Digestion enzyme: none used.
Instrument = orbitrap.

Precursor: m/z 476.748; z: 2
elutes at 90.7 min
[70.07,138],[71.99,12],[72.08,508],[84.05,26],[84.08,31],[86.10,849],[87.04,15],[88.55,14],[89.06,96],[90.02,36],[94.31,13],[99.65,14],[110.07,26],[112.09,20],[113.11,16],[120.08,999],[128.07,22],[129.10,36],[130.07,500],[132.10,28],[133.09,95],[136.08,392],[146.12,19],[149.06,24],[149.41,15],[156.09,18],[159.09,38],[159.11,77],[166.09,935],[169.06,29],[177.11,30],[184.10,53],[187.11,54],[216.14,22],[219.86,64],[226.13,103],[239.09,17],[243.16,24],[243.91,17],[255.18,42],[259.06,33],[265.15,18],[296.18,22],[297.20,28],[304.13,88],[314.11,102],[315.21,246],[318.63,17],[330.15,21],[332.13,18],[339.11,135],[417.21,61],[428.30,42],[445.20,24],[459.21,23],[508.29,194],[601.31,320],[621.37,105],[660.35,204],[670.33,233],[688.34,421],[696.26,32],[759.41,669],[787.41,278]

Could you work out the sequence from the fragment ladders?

The precursor's neutral mass is 951.481 Da, given m/z 476.748 and charge 2+.

y ions: C-terminus first, starting mass water plus a proton (19.018):
y1 166.09: +147.07 = F
y2 265.15: +99.06 = V
y4 508.29: +243.14 = possibly D + K, or R + S (order not shown)
y5 621.37: +113.08 = L/I
Mass difference, last y ion to MH+: 331.12 = a gap, not read here

The b ions, taken from the N-terminus, build up from a proton (1.007):
b ion 169.06: +168.05 = a gap, not read here
b ion 332.13: +163.07 = Y
b ion 445.20: +113.07 = L/I
b ion 601.31: +156.11 = R
b ion 688.34: +87.03 = S
b ion 787.41: +99.07 = V
Remaining mass between the last b ion and MH+ - H2O: 147.07 = F

The steps fix [168.05 Da]YLRSVF, where a mass stands for residues that they leave open. L stands for leucine or isoleucine, which have the same mass.

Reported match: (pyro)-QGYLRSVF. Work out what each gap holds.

Gap 168.05 -> (pyro)-QG (168.053)
Calculated mass 951.481 Da; observed 951.481 Da.

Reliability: 0.98
Fragment annotation:
ion	m/z
y1	166.09
y2	265.15
y4	508.29
y5	621.37
b2	169.06
b3	332.13
b4	445.20
b5	601.31
b6	688.34
b7	787.41
b3-H2O	314.11
b6-H2O	670.33
a1	84.05
a3	304.13
a4	417.21
a6	660.35
a7	759.41
internal-SV-CO	159.11
internal-SV	187.11
imm V	72.08
imm L/I	86.10
imm R-NH3	112.09
imm F	120.08
imm Y	136.08